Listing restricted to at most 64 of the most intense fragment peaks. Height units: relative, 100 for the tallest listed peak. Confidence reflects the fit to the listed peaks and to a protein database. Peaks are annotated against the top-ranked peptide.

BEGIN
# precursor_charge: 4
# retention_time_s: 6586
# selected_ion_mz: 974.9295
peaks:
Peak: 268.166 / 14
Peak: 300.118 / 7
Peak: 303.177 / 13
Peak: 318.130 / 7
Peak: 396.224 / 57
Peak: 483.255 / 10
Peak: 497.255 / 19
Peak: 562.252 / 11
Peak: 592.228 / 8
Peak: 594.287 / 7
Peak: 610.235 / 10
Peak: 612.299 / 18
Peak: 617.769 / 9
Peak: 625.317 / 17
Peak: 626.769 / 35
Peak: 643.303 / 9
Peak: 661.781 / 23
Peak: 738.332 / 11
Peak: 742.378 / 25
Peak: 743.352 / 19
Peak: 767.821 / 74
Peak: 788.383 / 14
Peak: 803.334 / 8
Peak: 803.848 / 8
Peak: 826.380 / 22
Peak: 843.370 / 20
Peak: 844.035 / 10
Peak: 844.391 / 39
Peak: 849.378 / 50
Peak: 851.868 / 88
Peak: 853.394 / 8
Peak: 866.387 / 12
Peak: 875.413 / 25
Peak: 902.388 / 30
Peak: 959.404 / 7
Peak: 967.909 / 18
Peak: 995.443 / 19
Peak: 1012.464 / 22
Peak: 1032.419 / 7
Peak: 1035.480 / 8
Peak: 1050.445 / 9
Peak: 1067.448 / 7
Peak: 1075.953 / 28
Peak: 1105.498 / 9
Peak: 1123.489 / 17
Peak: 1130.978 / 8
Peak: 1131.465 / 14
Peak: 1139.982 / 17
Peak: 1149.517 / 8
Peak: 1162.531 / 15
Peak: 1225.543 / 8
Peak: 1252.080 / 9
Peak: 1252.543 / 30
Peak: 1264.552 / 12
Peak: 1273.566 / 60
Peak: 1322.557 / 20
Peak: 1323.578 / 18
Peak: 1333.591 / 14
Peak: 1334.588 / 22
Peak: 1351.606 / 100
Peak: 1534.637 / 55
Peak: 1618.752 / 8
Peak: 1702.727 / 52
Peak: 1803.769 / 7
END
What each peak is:
m/z 303.177: y2 +QR
m/z 497.255: y4 +GH
m/z 625.317: y5 +Q
m/z 788.383: y6 +Y
m/z 875.413: y7 +S
m/z 1105.498: y9 +ET
m/z 1162.531: y10 +G
m/z 1322.557: y11 +C(+57.02)
m/z 661.781: y11 2+
m/z 1534.637: y13 +PD
m/z 767.821: y13 2+
m/z 803.334: y14 2+ +A
m/z 1702.727: y15 +P
m/z 851.868: y15 2+
m/z 1803.769: y16 +T
m/z 902.388: y16 2+
m/z 967.909: y17 2+ +M
m/z 1032.419: y18 2+ +E
m/z 1075.953: y19 2+ +S
m/z 1139.982: y20 2+ +Q
m/z 1273.566: y23 2+ +PGL
m/z 849.378: y23 3+
m/z 318.130: b3 +TTD
m/z 610.235: b5 +YE
m/z 738.332: b6 +K
m/z 866.387: b7 +Q
m/z 995.443: b8 +E
m/z 1123.489: b9 +Q
m/z 562.252: b9 2+
m/z 1252.543: b10 +E
m/z 626.769: b10 2+
m/z 1351.606: b11 +V
m/z 1618.752: b14 +PGL
m/z 959.404: y17-NH3 2+
m/z 1067.448: y19-NH3 2+
m/z 1130.978: y20-H2O 2+
m/z 1131.465: y20-NH3 2+
m/z 1264.552: y23-H2O 2+
m/z 300.118: b3-H2O
m/z 592.228: b5-H2O
m/z 617.769: b10-H2O 2+
m/z 1333.591: b11-H2O
m/z 1334.588: b11-NH3
m/z 268.166: internal PGL
m/z 396.224: internal PGLQ
m/z 483.255: internal PGLQS
m/z 612.299: internal PGLQSE
Proposed peptides:
1. TTDYEKQEQEVPGLQSEMTPAPDC(+57.02)GETSYQGHQR: 99%
Molecular formula: C161H246N46O63S2
Error: -0.3 ppm
Neutral mass: 3895.689 Da

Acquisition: The sample comes from Staphylococcus aureus. Sample conditions: material: cytoplasmic proteins; method: label-free nanoLC-MS/MS. Proteins were cut into peptides with trypsin.